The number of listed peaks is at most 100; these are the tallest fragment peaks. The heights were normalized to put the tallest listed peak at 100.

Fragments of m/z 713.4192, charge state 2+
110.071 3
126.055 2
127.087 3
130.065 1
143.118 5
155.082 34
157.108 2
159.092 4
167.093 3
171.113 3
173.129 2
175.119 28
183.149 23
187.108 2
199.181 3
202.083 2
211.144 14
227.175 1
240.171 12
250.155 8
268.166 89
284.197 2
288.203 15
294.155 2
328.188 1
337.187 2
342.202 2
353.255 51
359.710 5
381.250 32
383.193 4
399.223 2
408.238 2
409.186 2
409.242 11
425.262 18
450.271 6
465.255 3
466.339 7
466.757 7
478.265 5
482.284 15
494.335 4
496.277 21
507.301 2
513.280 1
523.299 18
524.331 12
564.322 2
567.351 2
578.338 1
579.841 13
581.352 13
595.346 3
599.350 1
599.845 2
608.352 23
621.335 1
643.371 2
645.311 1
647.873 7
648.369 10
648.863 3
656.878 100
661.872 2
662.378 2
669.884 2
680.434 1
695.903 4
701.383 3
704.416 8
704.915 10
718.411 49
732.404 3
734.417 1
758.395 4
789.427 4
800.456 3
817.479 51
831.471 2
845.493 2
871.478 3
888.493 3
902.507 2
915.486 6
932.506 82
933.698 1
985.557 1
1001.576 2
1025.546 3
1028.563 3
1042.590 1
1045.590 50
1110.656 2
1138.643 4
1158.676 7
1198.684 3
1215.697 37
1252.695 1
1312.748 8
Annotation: y1 +R (175.12); y2 +L (288.20); y3 +H (425.26); y4 +V (524.33); y5 +H[Carbamidomethyl] (718.41); y6 +V (817.48); y6++ (409.24); y7 +D (932.51); y7++ (466.76); y8 +I (1045.59); y8++ (523.30); y9 +L (1158.68); y9++ (579.84); y10 +G (1215.70); y10++ (608.35); y11 +P (1312.75); y11++ (656.88); b2 +LP (211.14); b3 +G (268.17); b4 +L (381.25); b5 +I (494.34); b8 +DVH[Carbamidomethyl] (902.51); b9 +V (1001.58); b10 +H (1138.64); y1-H2O (157.11); y3-NH3 (408.24); y4-NH3 (507.30); y5-NH3 (701.38); y6-NH3 (800.46); y7-NH3 (915.49); y8-NH3 (1028.56); y10-H2O++ (599.35); y11-H2O++ (647.87); y11-NH3++ (648.37); b3-H2O (250.16); a2 (183.15); a3 (240.17); a4 (353.26); a5 (466.34); precursor-H2O++ (704.42); int(PG-CO) (127.09); int(GL-CO) (143.12); int(PG) (155.08); int(GL) (171.11); int(LI-CO) (199.18); int(LI) (227.18); int(GLI) (284.20); int(VH[Carbamidomethyl]) (294.16); int(IDV) (328.19); int(LID) (342.20); int(GLID) (399.22); int(DVH[Carbamidomethyl]) (409.19); int(PGLID) (496.28); int(PGLIDV) (595.35); immonium H (110.07); precursor-H2O++ isotope (704.92)
Hits:
* LPGLIDVH[Carbamidomethyl]VHLR | 0.65
* LPGLIDVHVH[Carbamidomethyl]LR | 0.10
* other | 0.25
These differ only in where the modification sits.

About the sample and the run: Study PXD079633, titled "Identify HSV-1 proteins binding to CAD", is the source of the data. The sample was obtained from Homo sapiens. The study asks which herpes simplex virus 1 proteins bind the host enzyme CAD, which HSV-1 activates to drive pyrimidine synthesis and RelA deamidation. HEK293T cells expressing Flag-tagged CAD were infected with HSV-1, and CAD complexes were pulled down with anti-Flag beads (IgG beads as control) for LC-MS/MS identification of interacting proteins. Protein digestion was performed with trypsin. Acquisition details: instrument Q Exactive, fragmentation HCD.